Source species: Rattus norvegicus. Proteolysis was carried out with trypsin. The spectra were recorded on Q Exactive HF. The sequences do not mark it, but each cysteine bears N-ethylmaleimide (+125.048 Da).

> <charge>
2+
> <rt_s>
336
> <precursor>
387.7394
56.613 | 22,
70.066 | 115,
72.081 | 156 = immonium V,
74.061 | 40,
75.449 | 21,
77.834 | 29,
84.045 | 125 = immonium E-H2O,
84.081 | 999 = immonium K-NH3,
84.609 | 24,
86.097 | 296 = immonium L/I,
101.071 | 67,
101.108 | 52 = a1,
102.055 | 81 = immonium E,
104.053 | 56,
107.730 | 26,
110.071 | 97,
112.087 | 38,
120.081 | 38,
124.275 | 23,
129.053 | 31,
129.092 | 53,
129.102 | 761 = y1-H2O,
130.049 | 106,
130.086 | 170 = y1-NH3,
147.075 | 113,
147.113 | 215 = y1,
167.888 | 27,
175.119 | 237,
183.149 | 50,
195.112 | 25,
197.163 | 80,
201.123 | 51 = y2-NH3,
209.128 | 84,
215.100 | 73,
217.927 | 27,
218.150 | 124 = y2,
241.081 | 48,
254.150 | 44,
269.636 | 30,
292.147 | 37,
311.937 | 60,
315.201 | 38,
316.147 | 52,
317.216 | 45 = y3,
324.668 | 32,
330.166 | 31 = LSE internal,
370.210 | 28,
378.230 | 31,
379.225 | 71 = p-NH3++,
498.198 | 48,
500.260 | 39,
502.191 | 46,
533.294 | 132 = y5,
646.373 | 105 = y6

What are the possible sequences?
KLSEVAK (prob. 98%)

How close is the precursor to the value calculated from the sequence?
Theoretical m/z = 387.7396, thus error = -0.6 ppm.

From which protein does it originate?
Omega-amidase NIT2 (Nit2, Q497B0), residues 68 to 74.

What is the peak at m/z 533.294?
The m/z 533.294 peak is y5, meaning the last 5 residues (SEVAK), charge 1+.